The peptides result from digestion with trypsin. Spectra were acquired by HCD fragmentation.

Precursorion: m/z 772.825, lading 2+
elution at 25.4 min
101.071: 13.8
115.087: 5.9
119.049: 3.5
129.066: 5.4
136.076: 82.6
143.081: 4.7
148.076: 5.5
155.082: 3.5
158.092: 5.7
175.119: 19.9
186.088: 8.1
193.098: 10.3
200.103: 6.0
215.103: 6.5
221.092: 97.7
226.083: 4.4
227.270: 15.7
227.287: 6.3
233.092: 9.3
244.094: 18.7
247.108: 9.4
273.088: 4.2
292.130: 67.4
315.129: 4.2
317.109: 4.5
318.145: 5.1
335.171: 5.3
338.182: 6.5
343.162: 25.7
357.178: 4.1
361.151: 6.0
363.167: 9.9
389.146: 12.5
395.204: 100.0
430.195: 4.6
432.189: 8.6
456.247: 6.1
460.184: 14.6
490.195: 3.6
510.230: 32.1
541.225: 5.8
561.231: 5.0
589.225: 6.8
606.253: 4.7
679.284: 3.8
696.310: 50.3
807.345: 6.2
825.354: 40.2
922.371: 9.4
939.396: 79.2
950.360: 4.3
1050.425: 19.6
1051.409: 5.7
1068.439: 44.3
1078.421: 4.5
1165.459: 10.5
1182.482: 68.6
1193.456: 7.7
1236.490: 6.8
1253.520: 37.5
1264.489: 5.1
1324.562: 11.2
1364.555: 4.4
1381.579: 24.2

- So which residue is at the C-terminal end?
  Arginine, i.e. R.

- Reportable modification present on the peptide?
  Nope.

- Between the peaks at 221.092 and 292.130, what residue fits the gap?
  With a residue mass of 71.037, alanine (A) matches the gap of 71.038.

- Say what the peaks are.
  - y3, 395.204
- b2, 221.092
- imm(Y), 136.076
- y7, 939.396
- y9, 1182.482
- b3, 292.130
- y5, 696.310
- y8, 1068.439
- y6, 825.354
- y10, 1253.520
- y4, 510.230
- y12, 1381.579
- y1, 175.119
- y8-H2O, 1050.425
- internal NE, 244.094
- b5-NH3, 460.184
- internal GA-CO, 101.071
- y11, 1324.562
- y9-NH3, 1165.459
- a2, 193.098
- b4, 363.167
- y7-NH3, 922.371
- internal AN, 186.088
- b6-NH3, 589.225
- y10-NH3, 1236.490
- y2, 338.182
- y6-H2O, 807.345
- internal GAA, 200.103
- internal AA-CO, 115.087
- y1-NH3, 158.092
- y8-NH3, 1051.409
- internal GA, 129.066
- a4, 335.171
- internal AA, 143.081
- b6, 606.253
- y12-NH3, 1364.555
- internal NE-H2O, 226.083
- internal ANE, 315.129
- y5-NH3, 679.284

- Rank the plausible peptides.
  1) YGAANENEWDGYR	99%

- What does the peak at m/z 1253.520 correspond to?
  m/z: 1253.520 | Ion: y10 | Description: the last 10 residues (ANENEWDGYR), charge 1+